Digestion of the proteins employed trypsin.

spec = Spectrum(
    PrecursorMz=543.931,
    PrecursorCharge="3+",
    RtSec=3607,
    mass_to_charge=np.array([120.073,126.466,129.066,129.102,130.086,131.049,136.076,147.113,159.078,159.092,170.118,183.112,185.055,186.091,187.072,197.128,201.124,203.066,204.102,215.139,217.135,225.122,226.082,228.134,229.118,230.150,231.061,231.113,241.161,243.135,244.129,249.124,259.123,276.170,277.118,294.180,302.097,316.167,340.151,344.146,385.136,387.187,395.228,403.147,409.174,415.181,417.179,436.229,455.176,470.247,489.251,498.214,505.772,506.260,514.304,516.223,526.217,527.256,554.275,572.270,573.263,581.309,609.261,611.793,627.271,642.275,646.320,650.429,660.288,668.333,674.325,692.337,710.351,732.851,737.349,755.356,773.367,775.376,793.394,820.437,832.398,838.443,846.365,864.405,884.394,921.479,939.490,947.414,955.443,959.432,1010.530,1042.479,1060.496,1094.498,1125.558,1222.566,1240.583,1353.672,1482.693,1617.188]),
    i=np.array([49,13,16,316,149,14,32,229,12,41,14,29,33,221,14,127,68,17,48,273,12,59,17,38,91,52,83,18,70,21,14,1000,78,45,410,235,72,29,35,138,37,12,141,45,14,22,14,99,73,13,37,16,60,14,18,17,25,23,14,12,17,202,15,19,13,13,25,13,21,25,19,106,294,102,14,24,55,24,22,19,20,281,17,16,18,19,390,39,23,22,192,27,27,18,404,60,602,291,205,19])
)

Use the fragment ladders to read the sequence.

Given a precursor m/z of 543.931 and a charge of 3+, the neutral mass equals 1628.771 Da.

Take water plus a proton (19.018) as the start and read the y series from the C-terminus:
y1 147.113: +128.095 = K
y2 294.180: +147.067 = F
y3 395.228: +101.048 = T
y4 581.309: +186.081 = W
y5 710.351: +129.042 = E
y6 838.443: +128.092 = K
y7 939.490: +101.047 = T
y8 1010.530: +71.040 = A
y9 1125.558: +115.028 = D
y10 1240.583: +115.025 = D
y11 1353.672: +113.089 = L/I
The last y ion falls 276.11 short of MH+, which corresponds to a gap that could be E + F

Putting the steps together: [276.11]LDDATKEWTFK. This is not a full sequence. Read L as L or I.

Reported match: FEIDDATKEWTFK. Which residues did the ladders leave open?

276.11 = FE (calculated 276.111)
Whole peptide: calculated 1628.772 Da, measured 1628.771.

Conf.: very strong
Marked peaks: 147.113 [y1], 294.180 [y2], 395.228 [y3], 581.309 [y4], 710.351 [y5], 838.443 [y6], 939.490 [y7], 470.247 [y7++], 1010.530 [y8], 505.772 [y8++], 1125.558 [y9], 1240.583 [y10], 1353.672 [y11], 1482.693 [y12], 277.118 [b2], 129.102 [y1-H2O], 130.086 [y1-NH3], 276.170 [y2-H2O], 692.337 [y5-H2O], 820.437 [y6-H2O], 921.479 [y7-H2O], 554.275 [y9-H2O++], 1222.566 [y10-H2O], 611.793 [y10-H2O++], 668.333 [y11-H2O++], 732.851 [y12-H2O++], 660.288 [b11-NH3++], 249.124 [a2], 159.078 [internal DA-CO], 187.072 [internal DA], 201.124 [internal ID-CO], 203.066 [internal DD-CO], 215.139 [internal EI-CO], 225.122 [internal EI-H2O], 229.118 [internal ID], 230.150 [internal TK], 231.061 [internal DD], 243.135 [internal EI], 302.097 [internal DDA], 344.146 [internal IDD], 403.147 [internal DDAT], 415.181 [internal IDDA], 417.179 [internal EWT], 159.092 [Imm-W]